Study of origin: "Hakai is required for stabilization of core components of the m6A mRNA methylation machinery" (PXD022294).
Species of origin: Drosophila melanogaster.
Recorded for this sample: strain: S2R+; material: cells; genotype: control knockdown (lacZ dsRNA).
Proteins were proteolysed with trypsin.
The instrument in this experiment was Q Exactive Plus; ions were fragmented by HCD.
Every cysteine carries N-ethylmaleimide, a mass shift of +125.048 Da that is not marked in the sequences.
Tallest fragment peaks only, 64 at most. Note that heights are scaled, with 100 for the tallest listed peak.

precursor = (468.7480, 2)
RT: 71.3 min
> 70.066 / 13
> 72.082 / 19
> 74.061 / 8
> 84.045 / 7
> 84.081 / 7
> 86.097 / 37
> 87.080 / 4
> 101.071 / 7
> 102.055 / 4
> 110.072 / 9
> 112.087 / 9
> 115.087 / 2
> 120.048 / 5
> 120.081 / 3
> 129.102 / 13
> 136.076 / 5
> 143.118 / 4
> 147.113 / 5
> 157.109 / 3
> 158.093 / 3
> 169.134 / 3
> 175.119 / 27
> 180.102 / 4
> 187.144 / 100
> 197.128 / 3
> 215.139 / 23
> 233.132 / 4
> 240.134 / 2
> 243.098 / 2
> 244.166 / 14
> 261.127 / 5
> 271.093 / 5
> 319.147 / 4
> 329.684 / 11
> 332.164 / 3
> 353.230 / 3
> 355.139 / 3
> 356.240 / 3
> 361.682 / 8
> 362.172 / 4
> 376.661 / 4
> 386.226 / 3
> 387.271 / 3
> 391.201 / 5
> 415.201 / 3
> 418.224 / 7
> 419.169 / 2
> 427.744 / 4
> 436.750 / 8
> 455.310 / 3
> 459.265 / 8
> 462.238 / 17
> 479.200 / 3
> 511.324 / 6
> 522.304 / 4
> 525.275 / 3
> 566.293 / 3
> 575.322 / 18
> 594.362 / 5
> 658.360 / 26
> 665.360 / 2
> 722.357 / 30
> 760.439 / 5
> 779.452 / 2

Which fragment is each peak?
  147.113 y1
  244.166 y2
  391.201 y3
  462.238 y4
  575.322 y5
  722.357 y6
  361.682 y6^2+
  418.224 y7^2+
  215.139 b2
  362.172 b3
  129.102 y1-18
  511.324 y5-64
  658.360 y6-64
  329.684 y6-64^2+
  386.226 y7-64^2+
  197.128 b2-18
  74.061 a1
  187.144 a2
  436.750 precursor-64^2+
  233.132 int LM[+15.9949]-28
  261.127 int LM[+15.9949]
  332.164 int M[+15.9949]IA
  479.200 int M[+15.9949]IAM[+15.9949]
  70.066 immonium P
  84.081 immonium K-17
  86.097 immonium L/I

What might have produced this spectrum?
{"TLM[+15.9949]IAM[+15.9949]PK": 0.99}

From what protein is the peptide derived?
Cytoplasmic FMR1-interacting protein (Cyfip, Q9VF87), residues 973 to 980 (not unique: other genes encoding it, 1).